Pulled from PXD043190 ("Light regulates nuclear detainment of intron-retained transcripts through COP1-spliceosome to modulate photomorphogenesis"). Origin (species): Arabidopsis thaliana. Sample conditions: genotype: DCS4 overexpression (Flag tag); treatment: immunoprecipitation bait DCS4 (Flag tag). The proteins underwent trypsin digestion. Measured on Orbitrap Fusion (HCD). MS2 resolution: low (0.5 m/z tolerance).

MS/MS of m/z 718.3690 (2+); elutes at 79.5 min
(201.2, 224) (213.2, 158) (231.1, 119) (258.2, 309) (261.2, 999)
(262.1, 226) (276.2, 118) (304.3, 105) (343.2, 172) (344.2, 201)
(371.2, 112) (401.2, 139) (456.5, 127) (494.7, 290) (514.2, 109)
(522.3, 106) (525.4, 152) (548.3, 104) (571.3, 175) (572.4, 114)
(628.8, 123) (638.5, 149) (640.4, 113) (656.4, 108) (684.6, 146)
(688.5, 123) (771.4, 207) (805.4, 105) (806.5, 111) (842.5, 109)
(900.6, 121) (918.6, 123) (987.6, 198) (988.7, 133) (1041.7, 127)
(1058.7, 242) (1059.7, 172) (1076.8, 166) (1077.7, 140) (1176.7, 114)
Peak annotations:
b2 201.2
b3 258.2
y2 261.2
a4 343.2
b4 371.2
b6-H2O 525.4
b7 656.4
b8 771.4
b9 918.6
b10-H2O 987.6
b10-H2O isotope 988.7
Suggested sequence: SLGLGDLDFSAVIE (99%)
Modifications: none; Formula: C64H102N14O23; Calculated mass: 1434.7242 Da; Error: -0.5 ppm; Intensity explained: 40%; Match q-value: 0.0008; Measured neutral mass: 1434.723 Da; Cleavage: one end was not made by the enzyme